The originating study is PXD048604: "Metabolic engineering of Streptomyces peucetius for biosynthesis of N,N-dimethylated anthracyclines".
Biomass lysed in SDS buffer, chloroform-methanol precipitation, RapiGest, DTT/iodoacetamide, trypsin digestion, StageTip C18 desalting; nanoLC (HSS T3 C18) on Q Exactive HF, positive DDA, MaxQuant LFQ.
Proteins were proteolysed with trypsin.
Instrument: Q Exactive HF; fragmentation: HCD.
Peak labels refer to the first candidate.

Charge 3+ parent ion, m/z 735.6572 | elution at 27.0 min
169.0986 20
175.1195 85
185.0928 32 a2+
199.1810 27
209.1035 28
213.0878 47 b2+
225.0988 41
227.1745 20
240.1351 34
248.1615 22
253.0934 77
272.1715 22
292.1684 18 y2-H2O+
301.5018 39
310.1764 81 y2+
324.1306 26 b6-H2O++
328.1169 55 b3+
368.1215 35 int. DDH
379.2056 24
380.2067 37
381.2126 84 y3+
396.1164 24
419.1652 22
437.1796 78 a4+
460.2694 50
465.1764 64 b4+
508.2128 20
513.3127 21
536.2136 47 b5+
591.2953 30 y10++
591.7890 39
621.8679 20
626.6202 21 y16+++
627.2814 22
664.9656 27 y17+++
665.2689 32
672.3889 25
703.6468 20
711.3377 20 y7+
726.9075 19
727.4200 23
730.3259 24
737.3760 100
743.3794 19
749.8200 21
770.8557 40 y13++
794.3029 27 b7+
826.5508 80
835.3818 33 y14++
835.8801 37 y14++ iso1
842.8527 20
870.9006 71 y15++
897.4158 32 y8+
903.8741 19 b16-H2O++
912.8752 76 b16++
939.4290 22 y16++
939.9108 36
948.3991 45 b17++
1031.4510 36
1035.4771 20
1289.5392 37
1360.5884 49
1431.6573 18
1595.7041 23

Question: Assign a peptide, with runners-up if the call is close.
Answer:
#1 PDDHAEETEQRWGGTDAYK 0.99